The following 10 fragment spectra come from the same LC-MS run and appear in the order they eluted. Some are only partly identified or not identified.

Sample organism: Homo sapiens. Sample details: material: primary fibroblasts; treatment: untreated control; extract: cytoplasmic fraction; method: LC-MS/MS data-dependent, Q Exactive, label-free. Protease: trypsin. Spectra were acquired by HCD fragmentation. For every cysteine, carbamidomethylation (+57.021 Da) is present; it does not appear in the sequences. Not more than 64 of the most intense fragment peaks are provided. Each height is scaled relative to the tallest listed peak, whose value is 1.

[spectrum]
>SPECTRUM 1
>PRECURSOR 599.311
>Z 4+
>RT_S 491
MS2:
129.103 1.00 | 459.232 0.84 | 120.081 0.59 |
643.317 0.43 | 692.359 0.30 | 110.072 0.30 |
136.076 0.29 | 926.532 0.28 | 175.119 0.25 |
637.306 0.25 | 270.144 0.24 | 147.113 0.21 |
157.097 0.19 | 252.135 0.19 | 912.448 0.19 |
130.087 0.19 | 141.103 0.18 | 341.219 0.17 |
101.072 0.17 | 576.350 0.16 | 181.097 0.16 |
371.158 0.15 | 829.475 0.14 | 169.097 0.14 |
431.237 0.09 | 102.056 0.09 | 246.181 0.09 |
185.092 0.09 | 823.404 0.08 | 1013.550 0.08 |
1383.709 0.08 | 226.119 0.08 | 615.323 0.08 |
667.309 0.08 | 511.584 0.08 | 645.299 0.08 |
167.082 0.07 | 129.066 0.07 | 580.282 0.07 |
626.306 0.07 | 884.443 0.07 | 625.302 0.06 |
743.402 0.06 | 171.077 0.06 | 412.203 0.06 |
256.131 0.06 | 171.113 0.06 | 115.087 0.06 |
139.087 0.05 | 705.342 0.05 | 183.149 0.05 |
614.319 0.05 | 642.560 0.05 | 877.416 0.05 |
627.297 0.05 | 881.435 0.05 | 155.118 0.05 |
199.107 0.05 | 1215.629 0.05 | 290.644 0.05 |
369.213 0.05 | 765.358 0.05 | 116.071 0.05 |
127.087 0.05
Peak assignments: y_1 +K (147.113), y_2 +V (246.181), y_7 (829.475), y_8 +P (926.532), y_9 +S (1013.550), y_11 +SD (1215.629), y_13 +PA (1383.709), y_13^2 (692.359), b_4 (459.232), b_6 +PS (643.317), b_9 +PTA (912.448), y_1-H2O (129.103), y_1-NH3 (130.087), b_6-H2O (625.302), b_8-H2O (823.404), b_8-H2O^2 (412.203), a_4 (431.237), a_6 (615.323), internal PTA-H2O (252.135), internal PAS (256.131), internal PTA (270.144), internal PTAV (369.213), internal PASD (371.158), Q immonium (101.072), E immonium (102.056)
Possible sequences:
#1 RSSQPSPTAVPASDSPPTKQEVK (prob. 0.90)
Monoisotopic mass: 2393.2187 Da
Bonds covered: 10 of 22
Species: Homo sapiens
Order taken from the database: R1-Q4, P5-S6, P7-A9, P11-A12, S13-D14, P17-E21

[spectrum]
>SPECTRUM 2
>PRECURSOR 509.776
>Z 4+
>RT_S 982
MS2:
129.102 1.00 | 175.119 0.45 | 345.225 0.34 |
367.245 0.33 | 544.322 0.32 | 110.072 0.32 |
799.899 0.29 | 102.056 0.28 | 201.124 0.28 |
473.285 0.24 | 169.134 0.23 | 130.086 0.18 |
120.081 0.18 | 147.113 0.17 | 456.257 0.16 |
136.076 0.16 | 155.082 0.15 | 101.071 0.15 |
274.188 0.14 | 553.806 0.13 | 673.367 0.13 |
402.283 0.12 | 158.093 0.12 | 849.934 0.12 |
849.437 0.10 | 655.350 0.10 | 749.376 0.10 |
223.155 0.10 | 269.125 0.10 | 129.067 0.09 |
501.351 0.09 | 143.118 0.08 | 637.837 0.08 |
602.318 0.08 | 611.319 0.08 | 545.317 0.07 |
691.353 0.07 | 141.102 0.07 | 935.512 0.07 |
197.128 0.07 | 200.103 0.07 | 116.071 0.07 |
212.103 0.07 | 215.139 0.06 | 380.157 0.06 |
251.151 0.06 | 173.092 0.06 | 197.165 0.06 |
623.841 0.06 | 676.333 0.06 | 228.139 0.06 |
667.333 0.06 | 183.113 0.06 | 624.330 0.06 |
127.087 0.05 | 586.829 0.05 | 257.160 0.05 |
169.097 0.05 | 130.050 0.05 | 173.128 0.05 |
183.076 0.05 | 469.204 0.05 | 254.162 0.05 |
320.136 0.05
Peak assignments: y_1 +R (175.119), y_8^2 (553.806), y_9^2 +D (611.319), y_11^2 +FE (749.376), y_12^2 +T (799.899), y_13^2 +V (849.437), y_1-NH3 (158.093), y_9-H2O^2 (602.318), y_10-NH3^2 (667.333), E immonium (102.056), F immonium (120.081), y_13^2+i (849.934)
Possible sequences:
#1 KLPVTFEDKKRENFER (prob. 0.90)
Monoisotopic mass: 2035.0851 Da
Bonds covered: 6 of 15
Species: Homo sapiens
Order taken from the database: K1-P3, F6-E7, K9-E15

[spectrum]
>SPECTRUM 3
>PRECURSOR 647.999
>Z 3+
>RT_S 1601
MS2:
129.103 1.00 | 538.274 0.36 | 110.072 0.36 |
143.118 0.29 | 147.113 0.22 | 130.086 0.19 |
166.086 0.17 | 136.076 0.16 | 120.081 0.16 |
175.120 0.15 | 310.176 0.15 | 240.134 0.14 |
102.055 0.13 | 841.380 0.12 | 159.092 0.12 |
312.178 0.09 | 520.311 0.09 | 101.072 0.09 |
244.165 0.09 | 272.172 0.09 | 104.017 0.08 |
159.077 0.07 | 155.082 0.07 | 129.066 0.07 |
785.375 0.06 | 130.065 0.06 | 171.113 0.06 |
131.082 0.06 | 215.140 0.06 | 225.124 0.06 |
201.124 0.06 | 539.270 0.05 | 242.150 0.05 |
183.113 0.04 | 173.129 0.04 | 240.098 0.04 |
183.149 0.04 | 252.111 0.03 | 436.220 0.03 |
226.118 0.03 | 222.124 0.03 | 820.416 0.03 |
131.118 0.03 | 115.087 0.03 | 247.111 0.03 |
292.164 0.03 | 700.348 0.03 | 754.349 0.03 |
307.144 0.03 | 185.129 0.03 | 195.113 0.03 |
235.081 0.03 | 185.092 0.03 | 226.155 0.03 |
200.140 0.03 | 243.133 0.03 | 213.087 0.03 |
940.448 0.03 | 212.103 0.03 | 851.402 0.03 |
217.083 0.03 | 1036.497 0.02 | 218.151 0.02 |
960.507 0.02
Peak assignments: y_1 +R (175.120), y_2 +H (312.178), y_4 +PE (538.274), y_6 +TD (754.349), y_7 +S (841.380), y_8 +V (940.448), b_4-H2O^2 (222.124), b_6-NH3 (700.348), a_1 (101.072), E immonium (102.055), H immonium (110.072), F immonium (120.081)
Possible sequences:
#1 QGFKQQALTVSTDPEHR (prob. 0.90)
Monoisotopic mass: 1940.9704 Da
Bonds covered: 6 of 16
Species: Homo sapiens
Order taken from the database: Q1-T9, T12-D13, P14-E15

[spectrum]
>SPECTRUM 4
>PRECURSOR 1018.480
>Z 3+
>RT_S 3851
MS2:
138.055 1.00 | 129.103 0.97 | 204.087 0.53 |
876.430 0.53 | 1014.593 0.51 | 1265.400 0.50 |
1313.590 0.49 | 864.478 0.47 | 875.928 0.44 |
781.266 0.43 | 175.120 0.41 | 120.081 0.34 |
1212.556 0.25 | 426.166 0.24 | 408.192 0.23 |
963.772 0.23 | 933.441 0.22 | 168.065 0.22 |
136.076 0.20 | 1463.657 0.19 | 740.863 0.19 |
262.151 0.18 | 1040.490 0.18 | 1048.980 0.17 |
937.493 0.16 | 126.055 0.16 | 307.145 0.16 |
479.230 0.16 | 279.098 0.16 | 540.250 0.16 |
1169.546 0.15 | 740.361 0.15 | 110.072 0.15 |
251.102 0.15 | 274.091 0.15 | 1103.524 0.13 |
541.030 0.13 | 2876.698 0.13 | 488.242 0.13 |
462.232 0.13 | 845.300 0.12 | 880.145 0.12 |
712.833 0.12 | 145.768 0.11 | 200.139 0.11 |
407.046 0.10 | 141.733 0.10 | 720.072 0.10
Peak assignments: y_1 +R (175.120), y_2 +S (262.151), y_4 +PE (488.242), y_9 (1040.490), y_10 +E (1169.546), y_13^2 +PGR (740.361), y_16^2 +LSA (875.928), y_17^2 +D (933.441), y_22^2 (1212.556), y_24^2 +SN(+0.98) (1313.590), b_2 +KA (200.139), b_6-NH3^2 (307.145), H immonium (110.072), F immonium (120.081), y_13^2+i (740.863), y_16^2+i (876.430)
Possible sequences:
#1 KALDSN(+0.98)SLENDDLSAPGREPGHFNPESR (prob. 0.85)
Monoisotopic mass: 3052.4122 Da
Bonds covered: 11 of 27
Species: Homo sapiens
Order taken from the database: K1-A2, L3-D4, S5-N6, S7-D11, L13-A15, P16-R18, P20-N24, P25-E26

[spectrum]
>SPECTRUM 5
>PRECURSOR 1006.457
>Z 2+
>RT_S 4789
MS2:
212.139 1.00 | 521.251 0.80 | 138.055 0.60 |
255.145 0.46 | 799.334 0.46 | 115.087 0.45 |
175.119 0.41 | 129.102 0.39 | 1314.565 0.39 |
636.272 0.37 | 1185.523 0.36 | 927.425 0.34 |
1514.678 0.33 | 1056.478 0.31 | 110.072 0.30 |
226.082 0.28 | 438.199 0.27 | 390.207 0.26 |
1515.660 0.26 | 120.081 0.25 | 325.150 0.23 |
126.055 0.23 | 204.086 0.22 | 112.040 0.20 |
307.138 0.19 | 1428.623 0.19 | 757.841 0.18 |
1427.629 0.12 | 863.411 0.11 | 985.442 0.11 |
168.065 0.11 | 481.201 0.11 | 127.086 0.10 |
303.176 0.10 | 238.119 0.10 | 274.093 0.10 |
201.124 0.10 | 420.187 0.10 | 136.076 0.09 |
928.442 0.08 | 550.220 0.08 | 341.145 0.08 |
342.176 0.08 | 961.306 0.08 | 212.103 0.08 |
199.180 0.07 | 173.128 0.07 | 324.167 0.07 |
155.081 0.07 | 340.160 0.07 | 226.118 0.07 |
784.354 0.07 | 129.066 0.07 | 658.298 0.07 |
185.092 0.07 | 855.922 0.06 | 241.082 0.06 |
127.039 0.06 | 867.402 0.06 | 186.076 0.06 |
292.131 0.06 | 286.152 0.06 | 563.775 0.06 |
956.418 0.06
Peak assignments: y_1 +R (175.119), y_3 +GA (303.176), y_4 +S (390.207), y_5 +M (521.251), y_6 +D (636.272), y_7 +Y (799.334), y_8 +K (927.425), y_9 +E (1056.478), y_10 +E (1185.523), y_11 +E (1314.565), y_12 +L (1427.629), y_13 +S (1514.678), y_13^2 (757.841), y_3-NH3 (286.152), Y immonium (136.076), y_12+i (1428.623)
Possible sequences:
#1 (+43.01)-SNPRSLEEEKYDMSGAR (prob. 0.99)
Monoisotopic mass: 2010.9065 Da
Bonds covered: 12 of 16
Species: Homo sapiens
Order taken from the database: S1-R4, G15-A16

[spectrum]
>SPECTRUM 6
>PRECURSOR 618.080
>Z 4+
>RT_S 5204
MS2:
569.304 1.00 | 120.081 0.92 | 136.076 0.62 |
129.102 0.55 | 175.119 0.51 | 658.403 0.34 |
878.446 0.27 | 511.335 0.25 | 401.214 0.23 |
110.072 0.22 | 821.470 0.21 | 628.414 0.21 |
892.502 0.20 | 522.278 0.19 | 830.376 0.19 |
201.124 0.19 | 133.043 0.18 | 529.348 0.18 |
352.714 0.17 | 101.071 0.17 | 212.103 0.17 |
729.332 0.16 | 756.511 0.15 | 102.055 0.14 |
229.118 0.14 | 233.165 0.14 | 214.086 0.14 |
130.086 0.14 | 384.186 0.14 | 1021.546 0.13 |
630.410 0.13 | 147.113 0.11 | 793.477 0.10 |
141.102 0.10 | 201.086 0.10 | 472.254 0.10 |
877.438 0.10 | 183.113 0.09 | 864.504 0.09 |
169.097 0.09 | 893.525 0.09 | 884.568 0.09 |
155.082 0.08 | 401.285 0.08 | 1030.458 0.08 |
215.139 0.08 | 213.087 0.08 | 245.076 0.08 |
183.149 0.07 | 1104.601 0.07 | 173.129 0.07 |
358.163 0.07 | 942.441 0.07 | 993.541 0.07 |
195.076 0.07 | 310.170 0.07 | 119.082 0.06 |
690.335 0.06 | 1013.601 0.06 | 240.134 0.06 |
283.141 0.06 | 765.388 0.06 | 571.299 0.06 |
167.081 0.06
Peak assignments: y_1 +R (175.119), y_3 +LL (401.285), y_4 +Q (529.348), y_5 +V (628.414), y_6 +K (756.511), y_7 +Q (884.568), y_8 +E (1013.601), b_2 +ID (229.118), b_3 +E (358.163), b_8 (942.441), b_18^3 (690.335), y_4-H2O (511.335), a_2 (201.124), Q immonium (101.071), E immonium (102.055)
Possible sequences:
#1 IDEIKNDNVQDTAEQKVQLLR (prob. 0.99)
Monoisotopic mass: 2468.2871 Da
Bonds covered: 10 of 20
Species: Homo sapiens
Order taken from the database: I1-D2, I4-N8, V9-A13

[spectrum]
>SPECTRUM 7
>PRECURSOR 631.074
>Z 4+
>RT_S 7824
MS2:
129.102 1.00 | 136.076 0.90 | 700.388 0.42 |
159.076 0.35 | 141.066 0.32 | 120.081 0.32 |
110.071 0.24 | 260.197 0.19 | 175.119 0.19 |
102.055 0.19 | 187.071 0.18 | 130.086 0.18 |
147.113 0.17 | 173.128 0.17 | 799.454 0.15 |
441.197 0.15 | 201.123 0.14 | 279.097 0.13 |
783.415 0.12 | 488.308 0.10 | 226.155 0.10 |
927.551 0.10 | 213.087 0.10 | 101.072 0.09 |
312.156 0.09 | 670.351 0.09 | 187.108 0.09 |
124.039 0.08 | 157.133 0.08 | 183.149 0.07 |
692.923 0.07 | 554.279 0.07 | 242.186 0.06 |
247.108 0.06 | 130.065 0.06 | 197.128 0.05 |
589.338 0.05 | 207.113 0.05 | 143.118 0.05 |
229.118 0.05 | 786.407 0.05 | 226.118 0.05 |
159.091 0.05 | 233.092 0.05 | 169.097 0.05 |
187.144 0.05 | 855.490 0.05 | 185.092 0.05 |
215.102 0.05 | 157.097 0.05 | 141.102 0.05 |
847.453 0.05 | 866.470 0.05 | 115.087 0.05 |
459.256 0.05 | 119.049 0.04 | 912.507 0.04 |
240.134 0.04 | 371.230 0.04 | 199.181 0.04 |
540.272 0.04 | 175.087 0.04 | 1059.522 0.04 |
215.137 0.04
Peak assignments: y_1 +K (147.113), y_2 +L (260.197), y_4 +VE (488.308), y_6 +PD (700.388), y_7 +V (799.454), y_8 +K (927.551), y_15^2 (855.490), b_2 +GE (187.071), y_1-H2O (129.102), y_1-NH3 (130.086), y_2-H2O (242.186), y_3-H2O (371.230), a_2 (159.076), internal VPD (312.156), internal PDVE (441.197), internal PDVEL (554.279), E immonium (102.055), Y immonium (136.076)
Possible sequences:
#1 GEYDVTM(+15.99)PKVESEIKVPDVELK (prob. 0.90)
Monoisotopic mass: 2520.2669 Da
Bonds covered: 8 of 21
Species: Homo sapiens
Order taken from the database: G1-E2, Y3-M7, P8-I14, P17-D18, V19-E20

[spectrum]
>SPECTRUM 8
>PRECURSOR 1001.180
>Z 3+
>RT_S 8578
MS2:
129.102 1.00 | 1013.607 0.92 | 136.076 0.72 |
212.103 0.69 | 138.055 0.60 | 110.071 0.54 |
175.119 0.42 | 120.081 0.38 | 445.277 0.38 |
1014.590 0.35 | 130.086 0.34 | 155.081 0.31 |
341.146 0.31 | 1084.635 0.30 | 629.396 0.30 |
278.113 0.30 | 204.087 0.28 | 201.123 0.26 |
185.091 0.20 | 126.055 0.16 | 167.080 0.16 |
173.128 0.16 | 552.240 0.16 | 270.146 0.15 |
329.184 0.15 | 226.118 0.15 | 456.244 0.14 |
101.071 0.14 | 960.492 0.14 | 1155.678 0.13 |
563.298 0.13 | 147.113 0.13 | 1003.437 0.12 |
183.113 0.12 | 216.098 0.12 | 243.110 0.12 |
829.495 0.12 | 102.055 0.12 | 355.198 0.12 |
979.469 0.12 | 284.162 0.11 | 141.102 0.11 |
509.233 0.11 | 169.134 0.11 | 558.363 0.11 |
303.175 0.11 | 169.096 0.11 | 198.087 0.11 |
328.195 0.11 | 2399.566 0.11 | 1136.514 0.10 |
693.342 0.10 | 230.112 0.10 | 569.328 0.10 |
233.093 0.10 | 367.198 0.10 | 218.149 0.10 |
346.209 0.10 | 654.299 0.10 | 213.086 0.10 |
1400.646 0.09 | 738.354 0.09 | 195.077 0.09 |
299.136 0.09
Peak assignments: y_1 +K (147.113), y_2 +A (218.149), y_3 +Q (346.209), y_4 +V (445.277), y_5 +L (558.363), y_6 +A (629.396), y_10 (1013.607), y_11 +A (1084.635), y_12 +A (1155.678), b_2 +YN (278.113), y_1-H2O (129.102), y_1-NH3 (130.086), y_2-NH3 (201.123), y_3-H2O (328.195), y_3-NH3 (329.184), y_12-H2O^2 (569.328), internal PDQ (341.146), internal PSSIA (456.244), internal PNPDQ (552.240), Q immonium (101.071), Y immonium (136.076)
Possible sequences:
#1 YNPNPDQSVSVTVTTNQAAPSSIALVQAK isolated at M+1 (prob. 0.50)
#2 YNPN(+0.98)PDQSVSVTVTTNQAAPSSIALVQAK (prob. 0.15)
#3 YNPNPDQ(+0.98)SVSVTVTTNQAAPSSIALVQAK (prob. 0.10)
#4 YNPNPDQSVSVTVTTN(+0.98)QAAPSSIALVQAK (prob. 0.05)
Species: Homo sapiens

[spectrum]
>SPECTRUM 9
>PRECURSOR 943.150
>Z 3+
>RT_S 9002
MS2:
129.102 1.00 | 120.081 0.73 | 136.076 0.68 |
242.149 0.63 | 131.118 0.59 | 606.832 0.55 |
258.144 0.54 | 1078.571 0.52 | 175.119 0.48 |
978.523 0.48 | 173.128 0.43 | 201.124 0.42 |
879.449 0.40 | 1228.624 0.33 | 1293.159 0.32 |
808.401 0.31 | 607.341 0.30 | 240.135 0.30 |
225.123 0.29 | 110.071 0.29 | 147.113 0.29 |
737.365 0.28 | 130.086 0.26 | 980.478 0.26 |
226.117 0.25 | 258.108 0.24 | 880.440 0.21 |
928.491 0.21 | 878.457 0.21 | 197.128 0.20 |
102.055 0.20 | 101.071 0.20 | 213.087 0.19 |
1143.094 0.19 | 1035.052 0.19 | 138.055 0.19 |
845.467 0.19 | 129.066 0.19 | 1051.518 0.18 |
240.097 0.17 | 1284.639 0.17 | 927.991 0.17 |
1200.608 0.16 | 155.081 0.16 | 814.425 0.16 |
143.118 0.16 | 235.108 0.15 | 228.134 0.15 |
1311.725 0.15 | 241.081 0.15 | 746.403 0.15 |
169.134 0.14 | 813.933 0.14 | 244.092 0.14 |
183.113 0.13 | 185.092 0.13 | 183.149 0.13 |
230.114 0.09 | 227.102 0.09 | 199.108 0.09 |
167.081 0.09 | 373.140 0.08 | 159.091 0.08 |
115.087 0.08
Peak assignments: y_1 +R (175.119), y_7 (845.467), y_10^2 +RNP (606.832), y_14^2 (813.933), y_15^2 +E (878.457), y_16^2 +V (927.991), y_17^2 +T (978.523), y_18^2 +L (1035.052), y_19^2 +S (1078.571), y_20^2 +E (1143.094), y_22^2 +GN (1228.624), y_23^2 +E (1293.159), b_2 +LQ (242.149), y_23-NH3^2 (1284.639), b_2-NH3 (225.123), Q immonium (101.071), E immonium (102.055), F immonium (120.081), y_16^2+i (928.491)
Possible sequences:
#1 LQEGNESLTVEVSIDRNPPQLQGFR isolated at M+1 (prob. 0.85)
Monoisotopic mass: 2825.4308 Da
Bonds covered: 12 of 24
Species: Homo sapiens
Order taken from the database: L1-Q2, G4-N5, V12-D15, R16-P18, P19-F24

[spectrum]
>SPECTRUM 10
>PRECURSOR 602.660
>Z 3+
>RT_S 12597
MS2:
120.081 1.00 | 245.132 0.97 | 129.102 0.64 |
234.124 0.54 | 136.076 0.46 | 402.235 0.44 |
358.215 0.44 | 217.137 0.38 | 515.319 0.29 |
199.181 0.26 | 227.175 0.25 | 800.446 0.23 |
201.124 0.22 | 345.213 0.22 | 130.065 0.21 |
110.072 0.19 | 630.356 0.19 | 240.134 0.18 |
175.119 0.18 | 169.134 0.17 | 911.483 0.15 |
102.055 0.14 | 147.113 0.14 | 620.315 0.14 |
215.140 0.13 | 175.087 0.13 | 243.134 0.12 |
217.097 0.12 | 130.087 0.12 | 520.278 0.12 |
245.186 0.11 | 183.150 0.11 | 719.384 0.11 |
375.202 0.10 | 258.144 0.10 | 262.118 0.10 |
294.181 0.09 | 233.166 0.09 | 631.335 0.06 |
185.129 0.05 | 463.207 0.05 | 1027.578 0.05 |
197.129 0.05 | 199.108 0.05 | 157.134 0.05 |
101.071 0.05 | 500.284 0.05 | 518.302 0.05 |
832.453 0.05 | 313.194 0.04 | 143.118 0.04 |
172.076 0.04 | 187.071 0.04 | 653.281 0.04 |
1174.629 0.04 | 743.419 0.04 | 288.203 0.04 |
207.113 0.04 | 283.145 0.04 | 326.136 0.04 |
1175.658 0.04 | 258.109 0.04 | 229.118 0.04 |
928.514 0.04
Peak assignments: y_1 +K (147.113), y_3 +PT (345.213), y_4 +G (402.235), y_5 +I (515.319), y_6 +D (630.356), y_7 +L (743.419), y_8 +G (800.446), y_9 +Q (928.514), y_10 +V (1027.578), y_11 +F (1174.629), b_2 +NF (262.118), b_3 +L (375.202), y_1-H2O (129.102), y_1-NH3 (130.087), y_9-NH3 (911.483), a_2 (234.124), Q immonium (101.071), E immonium (102.055), F immonium (120.081)
Possible sequences:
#1 NFLEKFVQGLDIGPTK (prob. 0.90)
Monoisotopic mass: 1804.9723 Da
Bonds covered: 12 of 15
Species: Homo sapiens
Order taken from the database: N1-F2, E4-K5, P14-T15